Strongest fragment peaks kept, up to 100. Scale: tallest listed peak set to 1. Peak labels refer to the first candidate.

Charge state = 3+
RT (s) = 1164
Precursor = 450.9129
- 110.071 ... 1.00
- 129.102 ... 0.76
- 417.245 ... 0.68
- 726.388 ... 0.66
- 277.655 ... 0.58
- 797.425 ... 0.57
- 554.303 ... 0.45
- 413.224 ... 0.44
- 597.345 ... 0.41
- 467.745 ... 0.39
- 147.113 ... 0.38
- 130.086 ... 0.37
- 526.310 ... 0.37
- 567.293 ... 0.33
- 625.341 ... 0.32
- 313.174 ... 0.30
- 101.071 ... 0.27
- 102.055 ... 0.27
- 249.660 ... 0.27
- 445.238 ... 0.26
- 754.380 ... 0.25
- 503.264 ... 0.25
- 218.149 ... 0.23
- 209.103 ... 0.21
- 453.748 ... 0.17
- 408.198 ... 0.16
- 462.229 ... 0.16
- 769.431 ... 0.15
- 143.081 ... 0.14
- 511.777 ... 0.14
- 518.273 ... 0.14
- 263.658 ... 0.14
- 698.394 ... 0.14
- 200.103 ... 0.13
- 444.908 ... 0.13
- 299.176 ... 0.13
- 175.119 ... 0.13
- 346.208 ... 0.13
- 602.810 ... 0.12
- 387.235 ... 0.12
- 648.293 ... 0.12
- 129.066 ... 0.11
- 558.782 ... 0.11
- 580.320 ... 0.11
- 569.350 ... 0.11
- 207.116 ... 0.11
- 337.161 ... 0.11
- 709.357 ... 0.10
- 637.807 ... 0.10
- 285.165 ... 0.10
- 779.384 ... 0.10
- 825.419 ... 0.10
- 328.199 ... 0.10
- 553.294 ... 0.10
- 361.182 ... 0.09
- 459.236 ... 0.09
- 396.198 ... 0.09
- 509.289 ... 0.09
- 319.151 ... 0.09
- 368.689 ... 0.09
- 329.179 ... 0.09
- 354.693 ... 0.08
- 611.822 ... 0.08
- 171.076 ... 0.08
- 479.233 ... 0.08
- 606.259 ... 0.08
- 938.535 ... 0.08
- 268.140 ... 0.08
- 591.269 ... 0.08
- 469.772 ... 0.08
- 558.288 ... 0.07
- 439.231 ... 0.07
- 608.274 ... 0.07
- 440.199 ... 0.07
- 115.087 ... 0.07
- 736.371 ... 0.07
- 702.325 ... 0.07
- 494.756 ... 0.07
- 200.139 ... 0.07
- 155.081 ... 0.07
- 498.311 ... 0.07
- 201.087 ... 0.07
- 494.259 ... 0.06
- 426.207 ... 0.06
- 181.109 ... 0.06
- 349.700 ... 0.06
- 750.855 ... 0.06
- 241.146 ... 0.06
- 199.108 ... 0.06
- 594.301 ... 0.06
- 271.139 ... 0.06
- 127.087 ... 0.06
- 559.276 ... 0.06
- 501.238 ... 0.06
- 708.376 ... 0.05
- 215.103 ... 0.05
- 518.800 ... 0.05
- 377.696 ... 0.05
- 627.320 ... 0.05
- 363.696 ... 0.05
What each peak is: 147.113 [y1]; 218.149 [y2]; 346.208 [y3]; 417.245 [y4]; 554.303 [y5]; 277.655 [y5++]; 625.341 [y6]; 313.174 [y6++]; 754.380 [y7]; 377.696 [y7++]; 825.419 [y8]; 285.165 [b2]; 413.224 [b3]; 207.116 [b3++]; 526.310 [b4]; 263.658 [b4++]; 597.345 [b5]; 299.176 [b5++]; 726.388 [b6]; 363.696 [b6++]; 797.425 [b7]; 467.745 [b8++]; 503.264 [b9++]; 567.293 [b10++]; 602.810 [b11++]; 129.102 [y1-H2O]; 130.086 [y1-NH3]; 200.139 [y2-H2O]; 328.199 [y3-H2O]; 329.179 [y3-NH3]; 736.371 [y7-H2O]; 368.689 [y7-H2O++]; 268.140 [b2-NH3]; 396.198 [b3-NH3]; 580.320 [b5-NH3]; 708.376 [b6-H2O]; 709.357 [b6-NH3]; 354.693 [b6-H2O++]; 459.236 [b8-NH3++]; 494.259 [b9-H2O++]; 558.288 [b10-H2O++]; 558.782 [b10-NH3++]; 594.301 [b11-NH3++]; 101.071 [a1]; 498.311 [a4]; 569.350 [a5]; 698.394 [a6]; 769.431 [a7]; 444.908 [precursor-H2O+++]; 445.238 [precursor-NH3+++]; 181.109 [int(AH-CO)]; 200.103 [int(AQ)]; 201.087 [int(AE)]; 209.103 [int(AH)]; 271.139 [int(AQA)]; 337.161 [int(HAQ)]; 408.198 [int(AHAQ)]; 102.055 [imm(E)]; 110.071 [imm(H)]; 494.756 [b9-H2O++ isotope]
Candidates, best first:
- QRQLAEAHAQAK | 0.99
Molecular formula: C56H95N21O18; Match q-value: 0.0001; From protein: Plectin (PLEC, Q15149); Location: 1509-1520; Protein's organism: Homo sapiens; Order taken from the database: Q1-R2

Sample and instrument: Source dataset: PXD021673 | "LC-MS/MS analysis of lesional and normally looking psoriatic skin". Material from Homo sapiens was analysed. Sample conditions: material: healthy skin; clinical group: healthy volunteer. The digest was prepared with trypsin. Acquisition: HCD on Q Exactive.